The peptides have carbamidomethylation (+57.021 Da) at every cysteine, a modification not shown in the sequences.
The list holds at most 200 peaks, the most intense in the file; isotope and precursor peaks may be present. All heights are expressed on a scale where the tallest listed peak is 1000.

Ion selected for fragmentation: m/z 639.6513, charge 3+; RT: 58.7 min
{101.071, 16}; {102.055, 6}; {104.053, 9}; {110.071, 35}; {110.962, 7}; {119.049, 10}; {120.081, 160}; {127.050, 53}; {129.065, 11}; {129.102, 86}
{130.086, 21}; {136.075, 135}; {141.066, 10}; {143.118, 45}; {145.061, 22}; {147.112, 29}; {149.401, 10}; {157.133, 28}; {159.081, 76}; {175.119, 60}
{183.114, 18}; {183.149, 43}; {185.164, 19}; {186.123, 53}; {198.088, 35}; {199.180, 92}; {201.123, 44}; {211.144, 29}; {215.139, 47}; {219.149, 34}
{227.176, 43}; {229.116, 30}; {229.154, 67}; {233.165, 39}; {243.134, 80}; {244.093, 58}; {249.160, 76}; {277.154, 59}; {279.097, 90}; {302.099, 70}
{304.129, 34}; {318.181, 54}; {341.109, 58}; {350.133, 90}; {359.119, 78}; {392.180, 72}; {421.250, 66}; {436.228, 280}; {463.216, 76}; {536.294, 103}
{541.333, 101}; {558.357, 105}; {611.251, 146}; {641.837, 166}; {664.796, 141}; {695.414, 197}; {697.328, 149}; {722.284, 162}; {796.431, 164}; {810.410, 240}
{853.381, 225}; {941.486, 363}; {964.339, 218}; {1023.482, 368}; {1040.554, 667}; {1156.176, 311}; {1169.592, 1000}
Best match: GDADYLIEVMDHQLGKL 99%
Mods: none | Chemical formula: C84H133N21O28S | Monoisotopic mass: 1915.9350 Da | Error: -1.5 ppm | From protein: alanine--glyoxylate transaminase (PPAR00522_LOCUS1569, A0A6U0TKB8) | Observed mass: 1915.932 Da
Matched peaks: 1169.592 y10; 1040.554 y9; 941.486 y8; 436.228 int HQLG; 695.414 y6; 641.837 y11++; 136.075 Imm-Y; 558.357 y5; 541.333 y5-NH3; 199.180 int LI-CO; 350.133 int ADY; 279.097 int DY; 243.134 int IE; 359.119 b4; 249.160 int YL-CO; 463.216 int ADYL; 392.180 int DYL; 302.099 int DAD; 277.154 int YL; 341.109 b4-H2O; 244.093 b3; 186.123 int GK; 215.139 int IE-CO; 201.123 int EV-CO; 227.176 int LI; 110.071 Imm-H; 229.116 int EV; 145.061 a2; 101.071 Imm-Q; 104.053 Imm-M; 102.055 Imm-E

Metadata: The sample was sourced from Polytomella sp. SAG 198.80. Sample details: strain: SAG 198.80; material: cells; medium: HBP medium with butyrate (1 gC/L); time: exponential growth phase. Enzyme: trypsin. MS/MS acquired on Q Exactive HF.